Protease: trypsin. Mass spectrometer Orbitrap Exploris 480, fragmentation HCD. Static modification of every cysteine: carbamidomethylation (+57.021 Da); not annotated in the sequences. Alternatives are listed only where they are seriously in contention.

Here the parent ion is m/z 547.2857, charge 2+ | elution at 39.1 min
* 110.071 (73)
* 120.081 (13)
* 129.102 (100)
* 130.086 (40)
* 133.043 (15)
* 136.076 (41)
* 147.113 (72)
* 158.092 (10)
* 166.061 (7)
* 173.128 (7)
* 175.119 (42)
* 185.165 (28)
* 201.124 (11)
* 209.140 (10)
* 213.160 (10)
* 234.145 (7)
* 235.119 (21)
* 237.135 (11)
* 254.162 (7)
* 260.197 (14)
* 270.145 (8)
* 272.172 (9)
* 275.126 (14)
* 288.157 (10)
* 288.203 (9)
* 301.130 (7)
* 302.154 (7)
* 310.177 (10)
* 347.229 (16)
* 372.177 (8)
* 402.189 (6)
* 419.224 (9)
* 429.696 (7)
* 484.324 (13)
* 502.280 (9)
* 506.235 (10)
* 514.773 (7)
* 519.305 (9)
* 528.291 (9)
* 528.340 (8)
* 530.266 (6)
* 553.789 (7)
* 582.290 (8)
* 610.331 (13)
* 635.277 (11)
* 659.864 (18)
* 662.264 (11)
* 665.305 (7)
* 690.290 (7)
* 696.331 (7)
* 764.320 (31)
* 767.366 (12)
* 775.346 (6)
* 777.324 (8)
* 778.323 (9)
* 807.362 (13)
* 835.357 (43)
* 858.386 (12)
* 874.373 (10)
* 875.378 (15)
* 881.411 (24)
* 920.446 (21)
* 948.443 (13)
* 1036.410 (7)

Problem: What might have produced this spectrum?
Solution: VLNANYGQSK 0.99

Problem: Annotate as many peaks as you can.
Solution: 147.113 -> y1; 234.145 -> y2; 419.224 -> y4; 582.290 -> y5; 696.331 -> y6; 767.366 -> y7; 881.411 -> y8; 213.160 -> b2; 129.102 -> y1-H2O; 130.086 -> y1-NH3; 310.177 -> b3-NH3; 185.165 -> a2; 136.076 -> Imm-Y

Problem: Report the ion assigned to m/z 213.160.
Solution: m/z 213.160 is assigned as b2, that is, the first 2 residues (VL), charge 1+.